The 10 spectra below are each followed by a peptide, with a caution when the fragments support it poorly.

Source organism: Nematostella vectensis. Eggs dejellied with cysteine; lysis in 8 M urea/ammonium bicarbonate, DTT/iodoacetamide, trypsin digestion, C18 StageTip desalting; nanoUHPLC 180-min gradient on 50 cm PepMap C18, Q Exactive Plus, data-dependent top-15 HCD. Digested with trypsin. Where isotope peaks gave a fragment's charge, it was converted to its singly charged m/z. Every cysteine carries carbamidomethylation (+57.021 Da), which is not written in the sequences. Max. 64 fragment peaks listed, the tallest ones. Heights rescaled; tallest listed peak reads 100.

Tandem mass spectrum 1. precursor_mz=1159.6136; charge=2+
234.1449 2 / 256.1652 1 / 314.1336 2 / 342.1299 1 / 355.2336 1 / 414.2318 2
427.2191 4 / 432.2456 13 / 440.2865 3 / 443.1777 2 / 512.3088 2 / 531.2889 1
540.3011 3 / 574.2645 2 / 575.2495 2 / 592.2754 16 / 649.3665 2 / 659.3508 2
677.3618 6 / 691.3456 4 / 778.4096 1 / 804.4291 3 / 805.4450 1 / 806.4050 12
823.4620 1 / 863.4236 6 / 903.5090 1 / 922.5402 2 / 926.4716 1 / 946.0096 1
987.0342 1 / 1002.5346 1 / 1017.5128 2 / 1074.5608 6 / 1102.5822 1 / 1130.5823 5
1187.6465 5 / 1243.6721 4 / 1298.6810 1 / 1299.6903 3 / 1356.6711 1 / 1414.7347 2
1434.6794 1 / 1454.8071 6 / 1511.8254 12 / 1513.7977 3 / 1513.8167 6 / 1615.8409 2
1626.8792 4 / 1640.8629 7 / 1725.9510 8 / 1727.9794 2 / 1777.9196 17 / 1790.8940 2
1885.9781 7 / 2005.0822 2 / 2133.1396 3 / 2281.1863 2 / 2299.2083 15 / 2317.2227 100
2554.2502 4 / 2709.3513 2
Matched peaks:
- 234.14: y2 +SK
- 432.25: y4 +PT
- 592.28: y5 +C
- 691.35: y6 +V
- 804.43: y7 +L
- 1074.56: y10 +GNV
- 1187.65: y11 +I
- 1454.81: y14 +PGI
- 1511.83: y15 +G
- 1640.86: y16 +E
- 1777.92: y17 +H
- 946.01: y18^2 +L
- 2133.14: y20 +EL
- 314.13: b3 +SPE
- 427.22: b4 +L
- 540.30: b5 +L
- 677.36: b6 +H
- 806.41: b7 +E
- 863.42: b8 +G
- 1130.58: b11 +PGI
- 1243.67: b12 +I
- 1414.73: b14 +GN
- 1513.80: b15 +V
- 1626.88: b16 +L
- 1725.95: b17 +V
- 1885.98: b18 +C
- 414.23: y4-H2O
- 574.26: y5-H2O
- 575.25: y5-NH3
- 659.35: b6-H2O
- 512.31: a5
- 649.37: a6
- 778.41: a7
- 1102.58: a11
- 2317.22: precursor
Peptide call: SPELLHEGPGIIGNVLVCPTSK as its M+1 isotope [near certain, 99%]
Molecular formula: C102H169N27O32S
Protein: mannose-1-phosphate guanylyltransferase (NEMVEDRAFT_v1g162365, A7RT58)
Residues: 240-261
Stretches of unproven order: S1-P2, P9-I11, G13-N14, P19-T20, S21-K22

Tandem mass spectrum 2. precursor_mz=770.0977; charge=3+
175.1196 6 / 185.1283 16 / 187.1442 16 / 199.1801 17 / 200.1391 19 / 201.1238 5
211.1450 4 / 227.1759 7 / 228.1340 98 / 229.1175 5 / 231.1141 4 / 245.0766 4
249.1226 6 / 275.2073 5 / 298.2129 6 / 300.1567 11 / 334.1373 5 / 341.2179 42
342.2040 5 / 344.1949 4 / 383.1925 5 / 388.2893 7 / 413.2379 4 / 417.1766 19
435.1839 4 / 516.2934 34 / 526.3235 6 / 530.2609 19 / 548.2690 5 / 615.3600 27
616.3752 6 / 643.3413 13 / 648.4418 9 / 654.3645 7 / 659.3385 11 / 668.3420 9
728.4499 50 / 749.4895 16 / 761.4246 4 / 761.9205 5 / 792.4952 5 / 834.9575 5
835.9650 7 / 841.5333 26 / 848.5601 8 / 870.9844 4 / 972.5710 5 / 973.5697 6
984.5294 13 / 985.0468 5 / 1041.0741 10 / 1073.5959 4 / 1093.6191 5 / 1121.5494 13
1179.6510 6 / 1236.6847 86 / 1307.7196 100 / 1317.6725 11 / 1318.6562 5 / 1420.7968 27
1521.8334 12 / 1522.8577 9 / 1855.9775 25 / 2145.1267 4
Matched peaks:
- 175.12: y1 +R
- 516.29: y4 +PMI
- 615.36: y5 +V
- 728.45: y6 +I
- 841.53: y7 +L
- 972.57: y8 +M
- 211.15: b2 +LP
- 1121.55: b10
- 1317.67: b12-H2O
- 973.57: y8 isotope
Peptide call: LPLFGYSVEDLTMLIVPMIR as its M+1 isotope [very likely, 90%]
Molecular formula: C108H175N23O28S2
Protein: glutamate synthase (NADH) (NEMVEDRAFT_v1g168875, A7SC78)
Residues: 214-233
Stretches of unproven order: L1-P2, L3-D10, L11-T12, P17-I19

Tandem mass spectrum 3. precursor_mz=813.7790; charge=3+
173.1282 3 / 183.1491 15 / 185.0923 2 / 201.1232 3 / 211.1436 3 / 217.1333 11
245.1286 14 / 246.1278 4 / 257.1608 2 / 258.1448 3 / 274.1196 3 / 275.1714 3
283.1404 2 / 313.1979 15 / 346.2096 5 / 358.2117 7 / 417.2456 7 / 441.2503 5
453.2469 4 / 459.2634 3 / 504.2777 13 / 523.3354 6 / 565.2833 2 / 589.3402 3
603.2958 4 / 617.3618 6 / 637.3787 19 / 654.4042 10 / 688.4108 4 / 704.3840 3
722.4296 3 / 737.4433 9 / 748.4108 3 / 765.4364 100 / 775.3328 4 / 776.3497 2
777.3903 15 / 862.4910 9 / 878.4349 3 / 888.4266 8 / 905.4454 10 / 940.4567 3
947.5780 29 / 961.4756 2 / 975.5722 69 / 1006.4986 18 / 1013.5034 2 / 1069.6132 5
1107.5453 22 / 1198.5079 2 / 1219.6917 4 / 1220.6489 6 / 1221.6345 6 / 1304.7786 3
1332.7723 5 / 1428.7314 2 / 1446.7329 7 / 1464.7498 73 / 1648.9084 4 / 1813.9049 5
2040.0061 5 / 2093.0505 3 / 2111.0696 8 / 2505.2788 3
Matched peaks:
- 275.17: y2 +QK
- 346.21: y3 +A
- 417.25: y4 +A
- 504.28: y5 +S
- 617.36: y6 +I
- 777.39: y7 +C
- 905.45: y8 +Q
- 1006.50: y9 +T
- 1107.55: y10 +T
- 1464.75: y13 +PFL
- 313.20: b2 +[Carbamyl]-LR
- 523.34: b4 +PL
- 637.38: b5 +N
- 765.44: b6 +Q
- 862.49: b7 +P
- 975.57: b8 +I
- 1219.69: b10 +PF
- 1332.77: b11 +L
- 257.16: y2-H2O
- 258.14: y2-NH3
- 888.43: y8-NH3
- 1446.73: y13-H2O
- 748.41: b6-NH3
- 737.44: a6
- 947.58: a8
- 1304.78: a11
- 173.13: internal IS-CO
- 183.15: internal PL-CO
- 201.12: internal IS
- 211.14: internal PL
- 217.13: internal PF-CO
- 245.13: internal PF
- 246.13: internal CI-CO
- 274.12: internal CI
- 358.21: internal IPF
- 453.25: internal PLNQ
- 459.26: internal PFLT
Peptide call: [Carbamyl]-LRPLNQPIPFLTTQCISAAQK [very likely, 85%]
Molecular formula: C108H179N31O31S
Protein: 3-keto-disaccharide hydrolase domain-containing protein (NEMVEDRAFT_v1g246689, A7SQ30)
Residues: 563-583
Stretches of unproven order: L1-R2, P3-L4, P9-F10, Q20-K21

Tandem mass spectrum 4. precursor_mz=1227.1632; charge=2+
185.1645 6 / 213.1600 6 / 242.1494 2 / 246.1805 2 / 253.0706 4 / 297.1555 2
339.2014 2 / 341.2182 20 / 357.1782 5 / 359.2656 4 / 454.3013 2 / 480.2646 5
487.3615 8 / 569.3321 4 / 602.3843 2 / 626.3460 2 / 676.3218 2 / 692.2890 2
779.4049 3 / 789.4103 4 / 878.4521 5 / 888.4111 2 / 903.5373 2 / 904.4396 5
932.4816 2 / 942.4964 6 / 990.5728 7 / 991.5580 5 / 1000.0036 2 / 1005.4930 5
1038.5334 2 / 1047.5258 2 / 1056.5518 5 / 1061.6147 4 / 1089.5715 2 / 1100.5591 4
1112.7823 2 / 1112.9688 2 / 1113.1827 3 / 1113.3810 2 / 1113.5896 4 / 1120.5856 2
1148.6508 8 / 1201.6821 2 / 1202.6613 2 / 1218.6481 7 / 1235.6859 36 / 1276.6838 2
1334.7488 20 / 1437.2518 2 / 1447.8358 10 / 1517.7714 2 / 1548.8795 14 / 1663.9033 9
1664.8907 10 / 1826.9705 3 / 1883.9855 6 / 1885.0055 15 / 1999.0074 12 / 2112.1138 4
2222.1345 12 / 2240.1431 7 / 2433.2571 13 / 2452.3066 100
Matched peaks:
- 246.18: y2 +VK
- 359.27: y3 +L
- 487.36: y4 +K
- 602.38: y5 +D
- 903.54: y8 +STL
- 990.57: y9 +S
- 1061.61: y10 +A
- 1148.65: y11 +S
- 1235.69: y12 +S
- 1334.75: y13 +V
- 1447.84: y14 +L
- 1548.88: y15 +T
- 1663.90: y16 +D
- 1826.97: y17 +Y
- 1883.99: y18 +G
- 942.50: y18^2
- 1999.01: y19 +D
- 1000.00: y19^2
- 2112.11: y20 +L
- 1056.55: y20^2
- 2240.14: y21 +Q
- 1120.59: y21^2
- 213.16: b2 +VI
- 341.22: b3 +Q
- 454.30: b4 +L
- 569.33: b5 +D
- 626.35: b6 +G
- 789.41: b7 +Y
- 904.44: b8 +D
- 1005.49: b9 +T
- 1047.53: b20^2
- 1218.65: y12-NH3
- 2222.13: y21-H2O
- 1100.56: b10-H2O
- 1038.53: b20-H2O^2
- 185.16: a2
- 2452.31: precursor
- 242.15: internal IQ
- 357.18: internal QLD
Peptide call: VIQLDGYDTLVSSASSTLDKLVK as its M+1 isotope [near certain, 99%]
Molecular formula: C108H182N26O38
Protein: VWFA domain-containing protein (NEMVEDRAFT_v1g202566, A7RV23)
Residues: 415-437
Stretches of unproven order: V1-I2, S16-L18, V22-K23

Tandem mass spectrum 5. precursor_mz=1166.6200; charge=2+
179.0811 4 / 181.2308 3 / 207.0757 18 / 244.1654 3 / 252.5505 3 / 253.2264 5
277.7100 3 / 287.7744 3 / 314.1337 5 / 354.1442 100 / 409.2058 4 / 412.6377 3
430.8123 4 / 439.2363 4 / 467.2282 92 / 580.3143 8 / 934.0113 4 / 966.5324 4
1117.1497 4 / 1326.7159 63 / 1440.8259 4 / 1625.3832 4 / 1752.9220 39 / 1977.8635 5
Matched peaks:
- 244.17: y2 +PK
- 1326.72: y12
- 1752.92: y16
- 207.08: b1 +[Carbamyl]-Y
- 354.14: b2 +F
- 467.23: b3 +I
- 580.31: b4 +L
- 179.08: a1
- 439.24: a3
- 314.13: internal PES
Peptide call: [Carbamyl]-YFILPESLPLDTLLVDDTPK [toss-up, 40%]

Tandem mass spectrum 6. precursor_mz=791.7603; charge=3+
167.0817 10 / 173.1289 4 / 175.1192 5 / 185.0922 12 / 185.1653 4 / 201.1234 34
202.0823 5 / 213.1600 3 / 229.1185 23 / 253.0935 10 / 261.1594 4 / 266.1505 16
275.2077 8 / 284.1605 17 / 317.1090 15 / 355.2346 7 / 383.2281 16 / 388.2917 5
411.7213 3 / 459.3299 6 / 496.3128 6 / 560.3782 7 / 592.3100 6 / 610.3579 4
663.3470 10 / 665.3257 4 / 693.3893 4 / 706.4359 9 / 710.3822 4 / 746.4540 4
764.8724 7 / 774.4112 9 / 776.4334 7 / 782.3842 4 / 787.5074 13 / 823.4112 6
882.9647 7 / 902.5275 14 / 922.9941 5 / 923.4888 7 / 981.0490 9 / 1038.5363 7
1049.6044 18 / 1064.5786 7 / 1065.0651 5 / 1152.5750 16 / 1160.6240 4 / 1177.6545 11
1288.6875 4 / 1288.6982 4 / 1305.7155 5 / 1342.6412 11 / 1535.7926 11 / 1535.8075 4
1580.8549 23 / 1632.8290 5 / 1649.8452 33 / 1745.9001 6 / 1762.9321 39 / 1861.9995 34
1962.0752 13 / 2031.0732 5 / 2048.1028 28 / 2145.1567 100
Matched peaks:
- 275.21: y2 +KK
- 388.29: y3 +L
- 459.33: y4 +A
- 560.38: y5 +T
- 787.51: y7 +NL
- 902.53: y8 +D
- 1049.60: y9 +F
- 1177.65: y10 +Q
- 1305.72: y11 +Q
- 1535.81: y13 +TE
- 1649.85: y14 +N
- 1762.93: y15 +L
- 1862.00: y16 +V
- 981.05: y17^2 +V
- 2048.10: y18 +S
- 2145.16: y19 +P
- 229.12: b2 +VE
- 1160.62: y10-NH3
- 1288.69: y11-NH3
- 1632.83: y14-NH3
- 1745.90: y15-NH3
- 922.99: y16-NH3^2
- 2031.07: y18-NH3
- 1064.58: y19-NH3^2
- 201.12: a2
- 167.08: internal PS-H2O
- 185.09: internal PS
- 185.17: internal VL-CO
- 213.16: internal VL
- 266.15: internal PSV-H2O
- 284.16: internal PSV
- 383.23: internal PSVV
- 496.31: internal PSVVL
- 610.36: internal PSVVLN
- 923.49: y16-NH3^2 isotope
Peptide call: VEPSVVLNTEQQFDNLTALKK [likely, 75%]

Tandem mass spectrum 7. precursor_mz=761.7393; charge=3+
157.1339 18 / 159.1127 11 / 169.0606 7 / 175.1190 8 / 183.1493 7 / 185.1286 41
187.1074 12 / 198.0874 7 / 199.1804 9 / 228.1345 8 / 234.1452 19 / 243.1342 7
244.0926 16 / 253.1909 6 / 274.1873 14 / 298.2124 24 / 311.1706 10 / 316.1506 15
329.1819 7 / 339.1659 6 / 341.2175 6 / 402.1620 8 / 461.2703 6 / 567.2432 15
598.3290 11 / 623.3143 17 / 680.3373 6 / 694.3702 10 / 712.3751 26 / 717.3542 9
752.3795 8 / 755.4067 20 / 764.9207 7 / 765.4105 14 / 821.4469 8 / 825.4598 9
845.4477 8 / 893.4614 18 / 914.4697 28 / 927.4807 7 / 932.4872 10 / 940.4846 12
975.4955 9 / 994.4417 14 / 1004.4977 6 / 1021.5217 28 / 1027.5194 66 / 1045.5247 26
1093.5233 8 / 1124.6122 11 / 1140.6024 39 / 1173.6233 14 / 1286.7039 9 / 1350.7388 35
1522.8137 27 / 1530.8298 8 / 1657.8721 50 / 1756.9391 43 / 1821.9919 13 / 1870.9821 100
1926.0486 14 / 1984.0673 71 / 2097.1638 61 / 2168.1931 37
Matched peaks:
- 234.15: y2 +SK
- 461.27: y4 +QV
- 598.33: y5 +H
- 712.38: y6 +N
- 825.46: y7 +I
- 940.48: y8 +D
- 1027.52: y9 +S
- 1140.60: y10 +L
- 1350.74: y12 +PL
- 821.45: y14^2 +KY
- 1926.05: y17 +GNL
- 244.09: b3 +EGG
- 932.49: b9
- 694.37: y6-H2O
- 169.06: b2-H2O
- 339.17: b4-H2O
- 623.31: b7-H2O
- 914.47: b9-H2O
- 1124.61: b11-H2O
- 755.41: precursor-H2O^3
- 228.13: internal GGL
- 316.15: internal LSD
Peptide call: EGGLGNLKYPLLSDINHQVSK as its M+1 isotope [very likely, 90%]
Molecular formula: C101H164N28O32
Stretches of unproven order: E1-G3, G5-L7, K8-Y9, P10-L11, Q18-V19, S20-K21

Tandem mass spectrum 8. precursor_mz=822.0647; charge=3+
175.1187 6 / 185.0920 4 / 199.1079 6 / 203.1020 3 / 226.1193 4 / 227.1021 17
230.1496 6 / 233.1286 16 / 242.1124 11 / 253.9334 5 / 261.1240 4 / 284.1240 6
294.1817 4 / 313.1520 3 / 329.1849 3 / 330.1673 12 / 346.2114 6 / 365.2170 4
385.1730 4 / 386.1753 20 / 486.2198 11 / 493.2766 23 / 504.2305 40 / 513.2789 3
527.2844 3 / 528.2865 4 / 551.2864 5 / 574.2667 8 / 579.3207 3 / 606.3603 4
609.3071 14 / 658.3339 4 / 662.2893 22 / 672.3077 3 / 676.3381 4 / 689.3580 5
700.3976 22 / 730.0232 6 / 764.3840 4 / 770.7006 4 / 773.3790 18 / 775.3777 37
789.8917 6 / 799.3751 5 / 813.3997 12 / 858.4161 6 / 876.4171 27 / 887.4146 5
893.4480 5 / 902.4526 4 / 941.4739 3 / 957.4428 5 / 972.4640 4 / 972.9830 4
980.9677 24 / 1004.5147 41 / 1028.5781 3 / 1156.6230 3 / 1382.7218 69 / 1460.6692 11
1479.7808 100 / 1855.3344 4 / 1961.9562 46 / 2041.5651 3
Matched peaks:
- 504.23: y5
- 887.41: y9
- 1460.67: y14
- 386.18: b3 +RND
- 662.29: b5 +FE
- 775.38: b6 +I
- 876.42: b7 +T
- 1004.51: b8 +K
- 551.29: b9^2 +P
- 980.97: b17^2
- 203.10: y2-H2O
- 486.22: y5-H2O
- 858.42: b7-H2O
- 893.45: b15-NH3^2
- 972.46: b17-NH3^2
- 284.12: internal PEG
- 313.15: internal PQS
- 385.17: internal SAPE
- 574.27: internal PSTCK
Peptide call: RNDFEITKPSTCKPQSAPEGTT [very likely, 90%]
Molecular formula: C103H166N30O38S
Protein: MACPF domain-containing protein (NEMVEDRAFT_v1g204809, A7S0A0)
Residues: 1089-1110
Stretches of unproven order: R1-D3, F4-E5, S10-K13, P14-A17, P18-T22

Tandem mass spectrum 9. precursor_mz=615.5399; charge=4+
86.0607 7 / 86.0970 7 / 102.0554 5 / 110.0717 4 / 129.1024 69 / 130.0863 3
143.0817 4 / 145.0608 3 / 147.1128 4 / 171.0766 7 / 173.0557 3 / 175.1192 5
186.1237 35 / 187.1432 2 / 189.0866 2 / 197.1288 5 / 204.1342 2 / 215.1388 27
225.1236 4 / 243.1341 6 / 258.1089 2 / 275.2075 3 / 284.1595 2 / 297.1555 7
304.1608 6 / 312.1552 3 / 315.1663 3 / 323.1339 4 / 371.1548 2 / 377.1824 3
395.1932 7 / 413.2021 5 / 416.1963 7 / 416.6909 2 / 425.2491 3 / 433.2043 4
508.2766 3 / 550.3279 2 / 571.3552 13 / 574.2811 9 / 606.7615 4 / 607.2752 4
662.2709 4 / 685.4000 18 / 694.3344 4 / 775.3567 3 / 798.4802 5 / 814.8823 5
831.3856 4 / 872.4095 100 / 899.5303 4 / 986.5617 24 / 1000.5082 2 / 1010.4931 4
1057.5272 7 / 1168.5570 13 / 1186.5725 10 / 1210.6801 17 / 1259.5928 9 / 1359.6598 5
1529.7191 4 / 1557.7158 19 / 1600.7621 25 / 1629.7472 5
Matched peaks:
- 147.11: y1 +K
- 204.13: y2 +G
- 574.28: y6
- 831.39: y9 +P[Oxidation]GS
- 416.20: y9^2
- 1259.59: b12
- 694.33: b14^2 +GA
- 1557.72: b16 +P[Oxidation]G
- 814.88: b17^2 +A
- 129.10: y1-H2O
- 130.09: y1-NH3
- 186.12: y2-H2O
- 315.17: y3-H2O
- 1529.72: a16
- 102.06: imm E
Peptide call: GMVGRP[Oxidation]GRP[Oxidation]GFDGAP[Oxidation]GAP[Oxidation]GSP[Oxidation]GAEGK [long shot, 20%] / GM[Oxidation]VGRP[Oxidation]GRPGFDGAP[Oxidation]GAP[Oxidation]GSP[Oxidation]GAEGK [long shot, 5%] / GM[Oxidation]VGRPGRP[Oxidation]GFDGAP[Oxidation]GAP[Oxidation]GSP[Oxidation]GAEGK [long shot, 5%]
Too few site-determining ions to place the modification firmly.

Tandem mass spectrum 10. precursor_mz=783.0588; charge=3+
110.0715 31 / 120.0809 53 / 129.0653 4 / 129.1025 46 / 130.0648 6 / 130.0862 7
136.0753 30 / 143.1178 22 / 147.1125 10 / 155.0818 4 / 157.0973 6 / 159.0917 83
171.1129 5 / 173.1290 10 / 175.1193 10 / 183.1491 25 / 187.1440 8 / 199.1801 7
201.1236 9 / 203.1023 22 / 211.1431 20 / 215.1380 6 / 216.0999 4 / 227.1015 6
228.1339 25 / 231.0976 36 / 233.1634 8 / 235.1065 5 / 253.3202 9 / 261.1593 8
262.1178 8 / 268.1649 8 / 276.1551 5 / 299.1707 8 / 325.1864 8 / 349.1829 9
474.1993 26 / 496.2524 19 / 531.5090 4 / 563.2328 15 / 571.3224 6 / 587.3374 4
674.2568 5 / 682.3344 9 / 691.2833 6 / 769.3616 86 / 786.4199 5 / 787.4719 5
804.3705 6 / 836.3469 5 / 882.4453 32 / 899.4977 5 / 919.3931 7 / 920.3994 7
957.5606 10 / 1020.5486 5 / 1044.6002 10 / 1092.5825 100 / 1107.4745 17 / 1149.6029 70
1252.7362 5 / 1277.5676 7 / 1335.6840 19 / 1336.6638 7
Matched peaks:
- 147.11: y1 +K
- 276.16: y2 +E
- 563.23: y5 +GDD
- 691.28: y6 +Q
- 804.37: y7 +I
- 919.39: y8 +D
- 1107.47: y10 +GM
- 1277.57: y12 +GL
- 171.11: b2 +GL
- 268.16: b3 +P
- 129.10: y1-H2O
- 130.09: y1-NH3
- 674.26: y6-NH3
- 143.12: a2
- 120.08: imm F
- 920.40: y8 isotope
Peptide call: GLPINFVSQLGLGMDIQGDDEK as its M+1 isotope [very likely, 85%]
Molecular formula: C102H164N26O35S
Protein: Bifunctional lysine-specific demethylase and histidyl-hydroxylase (NEMVEDRAFT_v1g216486, A7SRW4)
Residues: 27-48
Stretches of unproven order: G1-L2, I4-L10, G11-L12, G13-M14, G18-D20